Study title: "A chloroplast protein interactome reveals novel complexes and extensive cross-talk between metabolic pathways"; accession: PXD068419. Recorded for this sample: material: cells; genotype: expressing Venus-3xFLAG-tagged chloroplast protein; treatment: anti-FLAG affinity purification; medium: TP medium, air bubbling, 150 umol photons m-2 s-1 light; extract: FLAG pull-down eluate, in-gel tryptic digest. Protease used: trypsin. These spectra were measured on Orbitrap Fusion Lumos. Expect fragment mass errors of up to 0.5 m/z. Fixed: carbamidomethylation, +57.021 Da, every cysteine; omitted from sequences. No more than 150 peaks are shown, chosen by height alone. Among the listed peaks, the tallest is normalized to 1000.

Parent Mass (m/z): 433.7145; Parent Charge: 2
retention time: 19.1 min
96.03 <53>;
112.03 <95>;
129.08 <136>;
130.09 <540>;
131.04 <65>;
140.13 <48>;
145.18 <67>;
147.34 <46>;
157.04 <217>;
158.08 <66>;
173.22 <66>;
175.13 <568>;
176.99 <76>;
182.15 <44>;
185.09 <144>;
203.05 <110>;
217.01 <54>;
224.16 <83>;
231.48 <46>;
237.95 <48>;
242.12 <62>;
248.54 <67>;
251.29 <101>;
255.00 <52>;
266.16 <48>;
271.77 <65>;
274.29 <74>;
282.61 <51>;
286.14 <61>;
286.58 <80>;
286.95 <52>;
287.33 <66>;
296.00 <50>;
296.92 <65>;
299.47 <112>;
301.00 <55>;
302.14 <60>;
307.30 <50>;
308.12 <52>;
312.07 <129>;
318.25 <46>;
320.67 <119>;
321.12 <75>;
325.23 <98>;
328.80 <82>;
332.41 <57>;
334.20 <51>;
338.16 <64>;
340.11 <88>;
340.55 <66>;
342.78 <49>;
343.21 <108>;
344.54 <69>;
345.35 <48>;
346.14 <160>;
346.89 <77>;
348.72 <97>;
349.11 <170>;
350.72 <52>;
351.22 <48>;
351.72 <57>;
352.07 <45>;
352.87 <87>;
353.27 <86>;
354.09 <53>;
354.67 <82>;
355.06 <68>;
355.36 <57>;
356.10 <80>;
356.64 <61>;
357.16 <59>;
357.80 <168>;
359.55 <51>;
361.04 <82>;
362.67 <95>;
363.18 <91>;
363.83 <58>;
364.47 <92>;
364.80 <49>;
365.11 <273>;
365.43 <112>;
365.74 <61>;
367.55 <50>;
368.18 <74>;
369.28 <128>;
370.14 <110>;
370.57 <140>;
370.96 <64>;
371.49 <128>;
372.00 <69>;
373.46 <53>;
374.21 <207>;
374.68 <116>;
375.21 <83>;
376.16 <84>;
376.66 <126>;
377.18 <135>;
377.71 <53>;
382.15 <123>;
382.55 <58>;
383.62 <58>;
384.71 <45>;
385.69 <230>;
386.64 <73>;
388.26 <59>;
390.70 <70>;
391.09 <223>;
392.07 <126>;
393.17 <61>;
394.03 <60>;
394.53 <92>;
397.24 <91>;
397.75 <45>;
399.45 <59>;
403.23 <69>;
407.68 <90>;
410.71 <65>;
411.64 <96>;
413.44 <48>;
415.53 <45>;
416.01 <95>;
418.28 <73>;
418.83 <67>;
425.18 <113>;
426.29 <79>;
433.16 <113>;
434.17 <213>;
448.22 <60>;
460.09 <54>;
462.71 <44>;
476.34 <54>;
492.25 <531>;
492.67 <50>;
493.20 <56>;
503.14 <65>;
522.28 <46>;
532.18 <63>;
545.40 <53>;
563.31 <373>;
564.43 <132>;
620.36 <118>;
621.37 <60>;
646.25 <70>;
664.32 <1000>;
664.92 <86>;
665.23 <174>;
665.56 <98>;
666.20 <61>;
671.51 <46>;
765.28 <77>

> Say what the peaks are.
391.09 y3 +SER, 492.25 y4 +T, 563.31 y5 +A, 664.32 y6 +T, 203.05 b2 +TT, 476.34 b5 +TAT, 185.09 b2-H2O, 175.13 y1 or a2, 374.21 y3-NH3 or y7-H2O^2, 564.43 y5 iso1

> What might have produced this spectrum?
* TTTATSER (confidence 0.99)

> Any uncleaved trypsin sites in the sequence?
No site was missed.